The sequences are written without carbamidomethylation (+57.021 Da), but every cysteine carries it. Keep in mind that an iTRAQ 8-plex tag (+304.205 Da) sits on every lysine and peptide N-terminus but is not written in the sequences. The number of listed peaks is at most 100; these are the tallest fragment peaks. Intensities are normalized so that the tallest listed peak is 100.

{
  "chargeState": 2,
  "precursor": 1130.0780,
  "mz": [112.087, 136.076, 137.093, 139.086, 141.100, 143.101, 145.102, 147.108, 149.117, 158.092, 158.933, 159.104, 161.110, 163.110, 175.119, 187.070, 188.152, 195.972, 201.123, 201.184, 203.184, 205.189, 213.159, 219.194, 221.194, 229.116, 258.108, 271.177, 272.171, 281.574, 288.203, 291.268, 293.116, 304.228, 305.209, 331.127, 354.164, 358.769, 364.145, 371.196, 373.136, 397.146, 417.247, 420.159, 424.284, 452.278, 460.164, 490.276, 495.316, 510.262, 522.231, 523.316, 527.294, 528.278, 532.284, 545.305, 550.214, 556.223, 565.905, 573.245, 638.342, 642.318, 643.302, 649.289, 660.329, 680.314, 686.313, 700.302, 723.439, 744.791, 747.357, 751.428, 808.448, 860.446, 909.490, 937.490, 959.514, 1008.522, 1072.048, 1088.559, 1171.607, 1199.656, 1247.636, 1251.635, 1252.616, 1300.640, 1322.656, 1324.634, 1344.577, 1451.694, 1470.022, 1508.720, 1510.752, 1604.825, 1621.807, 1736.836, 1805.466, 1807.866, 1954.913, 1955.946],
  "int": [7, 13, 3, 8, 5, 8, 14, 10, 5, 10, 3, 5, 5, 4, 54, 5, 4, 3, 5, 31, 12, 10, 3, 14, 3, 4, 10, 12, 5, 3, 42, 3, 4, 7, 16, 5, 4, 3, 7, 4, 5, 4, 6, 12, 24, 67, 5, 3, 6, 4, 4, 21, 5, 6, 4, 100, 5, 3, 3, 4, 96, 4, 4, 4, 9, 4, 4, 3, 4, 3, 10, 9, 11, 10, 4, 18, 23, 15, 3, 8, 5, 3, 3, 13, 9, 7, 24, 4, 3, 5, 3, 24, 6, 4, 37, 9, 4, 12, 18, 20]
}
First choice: FADIGEAYEVLSDQELR
P(correct): 99%
Monoisotopic mass: 2258.1373 Da
Mass error: +1.8 ppm
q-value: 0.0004
Protein match: J domain-containing protein (PTTT1_LOCUS52763, A0A8J9SIL8)
Species: Phaeodactylum tricornutum
Marked peaks:
545.305,y4
638.342,b3
452.278,b1
175.119,y1
288.203,y2
1621.807,y14
1508.720,y13
424.284,a1
1322.656,y11
959.514,y8
523.316,b2
1954.913,b15-NH3
937.490,b6
1008.522,b7
1251.635,y10
136.076,imm. Y
271.177,y2-NH3
1807.866,y16
808.448,b5
258.108,internal QE
747.357,y6
860.446,y7
158.092,y1-NH3
1736.836,y15
751.428,b4
660.329,y5
1088.559,y9
1300.640,b9
112.087,imm. R-NH3
528.278,y4-NH3
417.247,y3
495.316,a2
1171.607,b8
373.136,internal DQE
201.123,internal LS
460.164,internal SDQE
331.127,internal SDQ
1451.694,y12
527.294,y4-H2O
187.070,internal AD
229.116,internal DI
643.302,y5-NH3
642.318,y5-H2O
213.159,internal VL

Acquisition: The sample was prepared from Phaeodactylum tricornutum. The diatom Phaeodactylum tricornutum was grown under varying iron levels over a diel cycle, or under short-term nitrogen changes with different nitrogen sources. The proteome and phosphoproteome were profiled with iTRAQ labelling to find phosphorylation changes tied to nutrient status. Sample details: material: cells. The protein sample was treated with trypsin for digestion. Instrument: LTQ Orbitrap Velos.